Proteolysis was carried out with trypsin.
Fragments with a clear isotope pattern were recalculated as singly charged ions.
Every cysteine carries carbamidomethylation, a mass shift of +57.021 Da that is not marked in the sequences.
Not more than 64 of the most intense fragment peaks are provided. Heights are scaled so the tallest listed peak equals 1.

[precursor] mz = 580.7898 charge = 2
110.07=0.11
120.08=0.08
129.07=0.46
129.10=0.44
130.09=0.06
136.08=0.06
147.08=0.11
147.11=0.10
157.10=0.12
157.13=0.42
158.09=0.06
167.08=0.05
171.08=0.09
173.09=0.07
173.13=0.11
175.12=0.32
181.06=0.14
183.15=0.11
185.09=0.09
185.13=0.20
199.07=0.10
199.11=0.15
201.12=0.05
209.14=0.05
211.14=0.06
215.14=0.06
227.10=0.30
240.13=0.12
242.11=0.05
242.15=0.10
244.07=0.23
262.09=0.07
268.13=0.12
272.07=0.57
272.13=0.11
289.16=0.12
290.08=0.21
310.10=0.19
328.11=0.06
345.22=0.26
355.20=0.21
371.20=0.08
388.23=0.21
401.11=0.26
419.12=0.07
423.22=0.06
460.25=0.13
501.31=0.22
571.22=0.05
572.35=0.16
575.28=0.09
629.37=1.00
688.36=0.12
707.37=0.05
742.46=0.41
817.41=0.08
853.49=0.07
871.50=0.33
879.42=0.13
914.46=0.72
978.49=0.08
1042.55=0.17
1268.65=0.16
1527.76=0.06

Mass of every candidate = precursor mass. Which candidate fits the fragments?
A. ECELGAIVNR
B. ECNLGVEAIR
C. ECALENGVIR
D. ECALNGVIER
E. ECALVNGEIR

Candidate A.

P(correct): 99%
Identified fragments:
y1-NH3	158.09
y1	175.12
int(LGA)	242.15
a2	262.09
b2-H2O	272.07
y2-NH3	272.13
y2	289.16
b2	290.08
y3-NH3	371.20
y3	388.23
b3-H2O	401.11
b3	419.12
y4	501.31
b5-H2O	571.22
y5	572.35
y6	629.37
y7	742.46
y8-H2O	853.49
y8	871.50